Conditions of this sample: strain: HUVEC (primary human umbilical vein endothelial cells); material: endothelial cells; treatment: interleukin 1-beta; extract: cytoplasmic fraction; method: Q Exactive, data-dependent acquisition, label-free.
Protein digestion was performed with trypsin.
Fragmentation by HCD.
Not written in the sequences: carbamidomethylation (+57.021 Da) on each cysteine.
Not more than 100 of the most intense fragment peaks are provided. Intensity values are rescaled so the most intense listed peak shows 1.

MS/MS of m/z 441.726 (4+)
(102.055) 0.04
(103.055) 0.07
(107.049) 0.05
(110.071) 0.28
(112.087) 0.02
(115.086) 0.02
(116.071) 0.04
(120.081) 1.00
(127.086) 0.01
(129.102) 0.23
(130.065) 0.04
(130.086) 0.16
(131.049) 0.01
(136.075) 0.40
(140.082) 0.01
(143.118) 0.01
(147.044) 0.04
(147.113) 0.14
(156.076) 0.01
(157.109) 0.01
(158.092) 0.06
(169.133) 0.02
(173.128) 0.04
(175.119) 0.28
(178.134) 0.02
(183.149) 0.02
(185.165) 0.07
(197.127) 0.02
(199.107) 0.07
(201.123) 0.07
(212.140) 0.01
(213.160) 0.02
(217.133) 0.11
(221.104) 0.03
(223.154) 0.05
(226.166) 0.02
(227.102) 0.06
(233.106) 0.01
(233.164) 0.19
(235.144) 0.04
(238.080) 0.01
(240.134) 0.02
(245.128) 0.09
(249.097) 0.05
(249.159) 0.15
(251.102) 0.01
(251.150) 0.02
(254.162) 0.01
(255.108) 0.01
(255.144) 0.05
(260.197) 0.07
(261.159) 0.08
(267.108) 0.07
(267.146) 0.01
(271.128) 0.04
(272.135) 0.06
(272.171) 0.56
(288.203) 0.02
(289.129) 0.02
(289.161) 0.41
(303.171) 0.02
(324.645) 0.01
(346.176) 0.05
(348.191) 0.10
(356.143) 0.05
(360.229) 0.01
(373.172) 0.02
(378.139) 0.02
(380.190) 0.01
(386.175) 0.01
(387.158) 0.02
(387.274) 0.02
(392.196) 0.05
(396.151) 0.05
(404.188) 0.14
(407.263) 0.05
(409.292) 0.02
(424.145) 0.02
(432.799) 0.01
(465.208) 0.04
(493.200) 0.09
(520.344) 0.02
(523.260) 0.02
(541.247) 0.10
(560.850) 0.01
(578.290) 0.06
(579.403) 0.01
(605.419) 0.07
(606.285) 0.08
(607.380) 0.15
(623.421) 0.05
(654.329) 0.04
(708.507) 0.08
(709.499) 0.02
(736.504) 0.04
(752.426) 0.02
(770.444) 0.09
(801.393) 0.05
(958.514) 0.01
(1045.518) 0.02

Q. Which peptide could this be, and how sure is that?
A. LPEEHIPFFLHN[Deamidated]NR, probability 98%

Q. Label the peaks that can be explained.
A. E immonium = 102.06, H immonium = 110.07, R-NH3 immonium = 112.09, F immonium = 120.08, y1-H2O = 157.11, y1-NH3 = 158.09, y1 = 175.12, a2 = 183.15, y4^2 = 271.13, y2-NH3 = 272.14, y2 = 289.16, internal-PEE = 356.14, internal-EEH-H2O = 378.14, internal-EHI = 380.19, y3-H2O = 386.18, y3-NH3 = 387.16, internal-PFF = 392.20, internal-EEH = 396.15, y3 = 404.19, internal-PEEH = 493.20, y8^2 = 523.26, y4 = 541.25, a5 = 578.29, b5 = 606.29, y5 = 654.33, y6 = 801.39, y8 = 1045.52

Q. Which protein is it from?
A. EGF domain-specific O-linked N-acetylglucosamine transferase (EOGT, Q5NDL2), residues 42 to 55.